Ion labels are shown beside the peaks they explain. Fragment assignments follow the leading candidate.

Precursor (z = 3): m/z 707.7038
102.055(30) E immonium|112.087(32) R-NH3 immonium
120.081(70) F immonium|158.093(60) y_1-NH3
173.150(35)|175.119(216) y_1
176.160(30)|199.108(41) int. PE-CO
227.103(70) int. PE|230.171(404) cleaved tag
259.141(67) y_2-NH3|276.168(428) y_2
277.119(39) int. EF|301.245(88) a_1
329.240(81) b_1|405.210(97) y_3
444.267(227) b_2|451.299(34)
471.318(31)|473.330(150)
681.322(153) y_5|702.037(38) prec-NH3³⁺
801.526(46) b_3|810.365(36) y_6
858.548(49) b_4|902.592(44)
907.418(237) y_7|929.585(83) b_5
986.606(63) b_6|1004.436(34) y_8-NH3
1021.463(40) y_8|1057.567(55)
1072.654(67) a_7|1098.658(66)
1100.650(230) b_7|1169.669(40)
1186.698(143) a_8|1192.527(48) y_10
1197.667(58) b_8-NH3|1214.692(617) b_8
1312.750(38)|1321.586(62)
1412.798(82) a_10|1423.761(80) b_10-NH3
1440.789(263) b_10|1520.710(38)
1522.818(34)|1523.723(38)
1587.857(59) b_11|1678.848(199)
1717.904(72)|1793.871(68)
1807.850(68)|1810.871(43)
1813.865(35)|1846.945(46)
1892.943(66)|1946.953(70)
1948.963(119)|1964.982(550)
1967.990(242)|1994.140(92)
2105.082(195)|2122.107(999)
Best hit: [TMT6plex]-VDK[TMT6plex]GAGNNPEFEETR (99%)
Modified residues: a TMT 6/10/11-plex tag on the N-terminus and a TMT 6/10/11-plex tag on K3
Elemental formula: C85[13C]8H147N23[15N]2O31
Theoretical neutral mass: 2120.0904 Da
Error: -0.4 ppm
Matched intensity: 55%
Backbone bonds with an ion: 14 of 14
Protein match: LIM domain-containing protein 1 (LIMD1, Q9UGP4)

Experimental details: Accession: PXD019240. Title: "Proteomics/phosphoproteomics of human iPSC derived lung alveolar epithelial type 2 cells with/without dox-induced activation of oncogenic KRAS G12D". The specimen is from Homo sapiens. Conditions of this sample: strain: iPSC line with NKX2-1 GFP and SFTPC tdTomato reporters; material: iPSC-derived alveolar epithelial type 2 cells; genotype: doxycycline-inducible KRAS G12D in AAVS1; extract: whole proteome; tmt mix: doxycycline vs vehicle. Peptides were generated by digestion with trypsin. The mass spectrometer used for acquisition was Q Exactive HF-X. These are deconvoluted peaks, so an ion of higher charge, the precursor included, can appear at its 1+ m/z.